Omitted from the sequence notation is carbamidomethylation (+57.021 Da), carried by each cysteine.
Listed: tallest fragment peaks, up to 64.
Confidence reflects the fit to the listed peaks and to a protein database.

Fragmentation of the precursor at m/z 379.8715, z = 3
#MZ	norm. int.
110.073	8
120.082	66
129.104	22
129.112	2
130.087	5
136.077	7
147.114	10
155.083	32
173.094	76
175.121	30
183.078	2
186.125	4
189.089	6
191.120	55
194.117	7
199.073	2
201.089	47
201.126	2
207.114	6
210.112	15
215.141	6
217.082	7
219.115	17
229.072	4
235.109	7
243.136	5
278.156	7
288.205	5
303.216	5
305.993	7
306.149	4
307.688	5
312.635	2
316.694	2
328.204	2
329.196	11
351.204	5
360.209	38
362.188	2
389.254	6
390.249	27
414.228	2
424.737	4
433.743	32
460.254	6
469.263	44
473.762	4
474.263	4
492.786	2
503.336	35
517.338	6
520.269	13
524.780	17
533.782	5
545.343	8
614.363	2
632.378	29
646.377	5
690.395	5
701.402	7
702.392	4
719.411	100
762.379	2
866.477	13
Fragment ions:
m/z 175.121: y1+ +R
m/z 303.216: y2+ +K
m/z 390.249: y3+ +S
m/z 503.336: y4+ +L
m/z 632.378: y5+ +E
m/z 316.694: y5++
m/z 719.411: y6+ +S
m/z 360.209: y6++
m/z 866.477: y7+ +F
m/z 433.743: y7++
m/z 469.263: y8++ +A
m/z 533.782: y9++ +E
m/z 201.089: b2+ +AE
m/z 614.363: y5-H2O+
m/z 307.688: y5-H2O++
m/z 701.402: y6-H2O+
m/z 351.204: y6-H2O++
m/z 424.737: y7-H2O++
m/z 460.254: y8-H2O++
m/z 524.780: y9-H2O++
m/z 183.078: b2-H2O+
m/z 173.094: a2+
m/z 189.089: internal SE-CO
m/z 191.120: internal AF-CO
m/z 199.073: internal SE-H2O
m/z 201.126: internal LS
m/z 207.114: internal FS-CO
m/z 215.141: internal EL-CO
m/z 217.082: internal SE
m/z 219.115: internal AF
m/z 235.109: internal FS
m/z 243.136: internal EL
m/z 306.149: internal AFS
m/z 120.082: imm. F
Call: AEAFSELSKR
Match confidence: 99%
Formula: C49H80N14O17 | Bond coverage: 9 of 9 | Taxon: Homo sapiens | Precursor neutral mass: 1136.593 Da | Residues the ladder does not order: none

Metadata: Organism of origin: Homo sapiens. Fragmentation by HCD.